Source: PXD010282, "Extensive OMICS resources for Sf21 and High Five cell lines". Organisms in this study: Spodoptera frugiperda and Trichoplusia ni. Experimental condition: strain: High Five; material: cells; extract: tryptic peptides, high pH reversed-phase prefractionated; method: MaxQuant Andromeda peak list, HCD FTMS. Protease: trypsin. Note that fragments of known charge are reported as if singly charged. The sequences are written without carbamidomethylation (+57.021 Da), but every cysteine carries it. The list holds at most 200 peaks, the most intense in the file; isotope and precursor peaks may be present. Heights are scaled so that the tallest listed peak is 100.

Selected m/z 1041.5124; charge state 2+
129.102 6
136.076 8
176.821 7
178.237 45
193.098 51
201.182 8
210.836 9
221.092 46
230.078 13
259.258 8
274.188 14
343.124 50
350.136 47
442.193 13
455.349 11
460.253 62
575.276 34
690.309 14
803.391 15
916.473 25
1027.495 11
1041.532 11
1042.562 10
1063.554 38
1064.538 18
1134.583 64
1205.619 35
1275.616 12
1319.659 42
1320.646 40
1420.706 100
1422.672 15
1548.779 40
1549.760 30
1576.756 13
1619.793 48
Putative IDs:
* GYELAQTNAAFLLDN(deam)GEVR | near certain
Calculated mass: 2081.0065 Da | Precursor mass error: +1.8 ppm | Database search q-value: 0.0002 | Observed mass: 2081.010 Da | Residues whose order the peaks leave open: G1-Y2, G16-E17, V18-R19
Identified fragments:
* 274.19 = y2
* 460.25 = y4
* 575.28 = y5
* 690.31 = y6
* 803.39 = y7
* 916.47 = y8
* 1063.55 = y9
* 1134.58 = y10
* 1205.62 = y11
* 1319.66 = y12
* 1420.71 = y13
* 1548.78 = y14
* 1619.79 = y15
* 221.09 = b2
* 350.14 = b3
* 193.10 = a2
* 136.08 = imm(Y)